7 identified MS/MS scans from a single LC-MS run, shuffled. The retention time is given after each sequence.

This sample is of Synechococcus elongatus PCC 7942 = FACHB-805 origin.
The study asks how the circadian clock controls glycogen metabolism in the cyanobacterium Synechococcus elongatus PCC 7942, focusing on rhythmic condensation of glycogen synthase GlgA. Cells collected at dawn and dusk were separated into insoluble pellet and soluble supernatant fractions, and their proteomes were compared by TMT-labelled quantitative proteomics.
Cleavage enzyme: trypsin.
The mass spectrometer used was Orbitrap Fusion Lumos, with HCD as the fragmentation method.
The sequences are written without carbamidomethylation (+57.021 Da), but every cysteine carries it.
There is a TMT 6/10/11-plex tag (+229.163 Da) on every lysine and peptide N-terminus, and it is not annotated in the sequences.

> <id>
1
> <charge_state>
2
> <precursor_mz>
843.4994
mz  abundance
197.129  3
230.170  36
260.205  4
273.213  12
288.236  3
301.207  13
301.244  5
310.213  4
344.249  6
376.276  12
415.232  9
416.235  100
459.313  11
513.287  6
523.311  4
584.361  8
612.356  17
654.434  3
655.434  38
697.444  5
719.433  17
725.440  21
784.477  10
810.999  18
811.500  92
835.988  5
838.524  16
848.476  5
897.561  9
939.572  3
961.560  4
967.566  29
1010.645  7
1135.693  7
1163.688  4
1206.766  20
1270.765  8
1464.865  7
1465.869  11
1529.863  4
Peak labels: 376.28 = y1, 523.31 = y2, 719.43 = y4, 848.48 = y5, 961.56 = y6, 1270.77 = y9, 301.21 = b1, 416.24 = b2, 513.29 = b3, 612.36 = b4, 725.44 = b5, 838.52 = b6, 967.57 = b7, 1163.69 = b9, 459.31 = y2-CH4SO, 655.43 = y4-CH4SO, 784.48 = y5-CH4SO, 897.56 = y6-CH4SO, 1010.65 = y7-CH4SO, 1206.77 = y9-CH4SO, 273.21 = a1, 584.36 = a4, 697.44 = a5, 939.57 = a7, 1135.69 = a9, 811.50 = p-CH4SO^2+, 197.13 = internal PV, 310.21 = internal PVL, 230.17 = cleaved tag
Assignment: ADPVLLEPVM[Oxidation]K
Conf.: 99%
RT: 72.7 min

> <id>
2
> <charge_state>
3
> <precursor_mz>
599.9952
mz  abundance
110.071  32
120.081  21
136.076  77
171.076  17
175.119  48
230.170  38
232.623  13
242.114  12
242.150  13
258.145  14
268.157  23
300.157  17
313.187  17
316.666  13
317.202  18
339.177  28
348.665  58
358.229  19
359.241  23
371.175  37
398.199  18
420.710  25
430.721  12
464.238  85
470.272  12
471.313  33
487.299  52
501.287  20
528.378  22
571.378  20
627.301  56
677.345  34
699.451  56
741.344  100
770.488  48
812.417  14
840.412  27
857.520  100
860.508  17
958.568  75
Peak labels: 175.12 = y1, 359.24 = y3, 487.30 = y4, 699.45 = y6, 770.49 = y7, 857.52 = y8, 958.57 = y9, 317.20 = b1, 464.24 = b2, 627.30 = b3, 741.34 = b4, 840.41 = b5, 470.27 = y4-NH3, 677.35 = b4-CH4SO, 812.42 = a5, 242.15 = internal IQ, 258.15 = internal SAV, 313.19 = internal IQA, 136.08 = imm Y, 230.17 = cleaved tag
Assignment: SM[Oxidation]YNVTSAVIQALR
Conf.: 99%
RT: 82.9 min

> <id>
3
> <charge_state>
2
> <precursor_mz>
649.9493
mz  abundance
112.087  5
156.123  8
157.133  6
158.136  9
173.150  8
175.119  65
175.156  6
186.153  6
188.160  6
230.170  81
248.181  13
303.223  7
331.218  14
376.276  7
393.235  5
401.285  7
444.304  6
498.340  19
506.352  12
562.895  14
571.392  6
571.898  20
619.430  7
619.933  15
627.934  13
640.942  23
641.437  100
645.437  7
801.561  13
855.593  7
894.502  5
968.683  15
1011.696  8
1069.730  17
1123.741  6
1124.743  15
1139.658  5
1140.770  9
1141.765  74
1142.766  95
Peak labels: 175.12 = y1, 401.29 = y3, 498.34 = y4, 855.59 = y5, 968.68 = y6, 331.22 = b1, 444.30 = b2, 801.56 = b3, 1011.70 = b5, 506.35 = b5^2+, 562.90 = b6^2+, 303.22 = a1, 640.94 = p-H2O^2+, 641.44 = p-NH3^2+, 112.09 = imm R-NH3, 230.17 = cleaved tag
Assignment: TLKPILR
Conf.: 99%
RT: 64.1 min

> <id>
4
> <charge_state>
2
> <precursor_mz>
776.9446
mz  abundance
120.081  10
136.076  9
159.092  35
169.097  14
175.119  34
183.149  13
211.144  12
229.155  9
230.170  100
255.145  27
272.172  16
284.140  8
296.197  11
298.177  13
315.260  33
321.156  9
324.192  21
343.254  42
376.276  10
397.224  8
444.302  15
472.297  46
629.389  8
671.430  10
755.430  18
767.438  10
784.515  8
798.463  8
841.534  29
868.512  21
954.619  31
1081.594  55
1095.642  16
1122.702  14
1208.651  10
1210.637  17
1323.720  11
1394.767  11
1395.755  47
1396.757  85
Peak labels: 175.12 = y1, 272.17 = y2, 798.46 = y6, 1081.59 = y8, 1210.64 = y9, 343.25 = b1, 472.30 = b2, 755.43 = b4, 868.51 = b5, 1095.64 = b7, 255.15 = y2-NH3, 315.26 = a1, 444.30 = a2, 284.14 = internal PW, 397.22 = internal PWL, 159.09 = imm W, 230.17 = cleaved tag
Assignment: LEPWLLNWPR
Conf.: 99%
RT: 95.1 min

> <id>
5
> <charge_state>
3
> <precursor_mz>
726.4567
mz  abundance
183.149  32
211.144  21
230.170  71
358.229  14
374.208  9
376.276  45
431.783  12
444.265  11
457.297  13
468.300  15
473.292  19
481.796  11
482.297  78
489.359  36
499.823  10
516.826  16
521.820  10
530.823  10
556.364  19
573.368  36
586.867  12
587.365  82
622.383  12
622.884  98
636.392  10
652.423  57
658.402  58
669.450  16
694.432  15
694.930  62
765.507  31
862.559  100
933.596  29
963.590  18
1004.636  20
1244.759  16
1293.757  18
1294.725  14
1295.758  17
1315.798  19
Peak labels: 376.28 = y1, 489.36 = y2, 652.42 = y3, 765.51 = y4, 862.56 = y5, 431.78 = y5^2+, 933.60 = y6, 1004.64 = y7, 963.59 = b5, 482.30 = b5^2+, 530.82 = b6^2+, 587.37 = b7^2+, 1244.76 = b8, 622.88 = b8^2+, 1315.80 = b9, 658.40 = b9^2+, 473.29 = b5-H2O^2+, 521.82 = b6-H2O^2+, 183.15 = internal PI-CO, 211.14 = internal PI, 374.21 = internal PLY, 230.17 = cleaved tag
Assignment: KTSTSPIAAPLYLK
Conf.: 99%
RT: 72.6 min

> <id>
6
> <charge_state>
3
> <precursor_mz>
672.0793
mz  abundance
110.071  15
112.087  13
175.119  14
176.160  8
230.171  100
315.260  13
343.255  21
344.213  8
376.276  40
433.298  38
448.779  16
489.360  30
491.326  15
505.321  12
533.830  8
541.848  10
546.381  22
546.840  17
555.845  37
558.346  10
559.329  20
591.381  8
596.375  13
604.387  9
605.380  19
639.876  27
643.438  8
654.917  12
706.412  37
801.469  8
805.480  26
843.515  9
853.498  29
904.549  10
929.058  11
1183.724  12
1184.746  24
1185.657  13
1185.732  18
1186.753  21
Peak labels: 376.28 = y1, 433.30 = y2, 546.38 = y3, 706.41 = y4, 805.48 = y5, 904.55 = y6, 343.26 = b1, 448.78 = b6^2+, 505.32 = b7^2+, 555.85 = b8^2+, 605.38 = b9^2+, 654.92 = b10^2+, 546.84 = b8-H2O^2+, 596.38 = b9-H2O^2+, 315.26 = a1, 112.09 = imm R-NH3, 230.17 = cleaved tag
Assignment: LRVPSNITVVCLGK
Conf.: 99%
RT: 76.0 min

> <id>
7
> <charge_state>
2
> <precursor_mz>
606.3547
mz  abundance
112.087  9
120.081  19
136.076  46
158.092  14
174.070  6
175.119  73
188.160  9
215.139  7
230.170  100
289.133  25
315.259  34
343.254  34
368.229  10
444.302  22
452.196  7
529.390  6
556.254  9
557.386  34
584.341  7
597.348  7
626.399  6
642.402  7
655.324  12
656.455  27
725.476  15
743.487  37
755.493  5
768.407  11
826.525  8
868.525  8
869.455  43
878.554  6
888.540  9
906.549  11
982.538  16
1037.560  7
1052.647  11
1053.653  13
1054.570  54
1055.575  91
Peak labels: 175.12 = y1, 556.25 = y4, 655.32 = y5, 768.41 = y6, 869.46 = y7, 343.25 = b1, 444.30 = b2, 557.39 = b3, 656.46 = b4, 743.49 = b5, 906.55 = b6, 158.09 = y1-NH3, 289.13 = y2-NH3, 452.20 = y3-NH3, 725.48 = b5-H2O, 888.54 = b6-H2O, 315.26 = a1, 529.39 = a3, 878.55 = a6, 597.35 = p-H2O^2+, 215.14 = internal TI, 112.09 = imm R-NH3, 136.08 = imm Y, 230.17 = cleaved tag
Assignment: ITIVSYMR
Conf.: 99%
Further peaks fit a co-eluting peptide: IIEGIAPLR, charge 2, m/z 605.89; its peaks: 626.40 = y6, 642.40 = b4, 755.49 = b5, 826.53 = b6, 868.53 = y8
RT: 76.3 min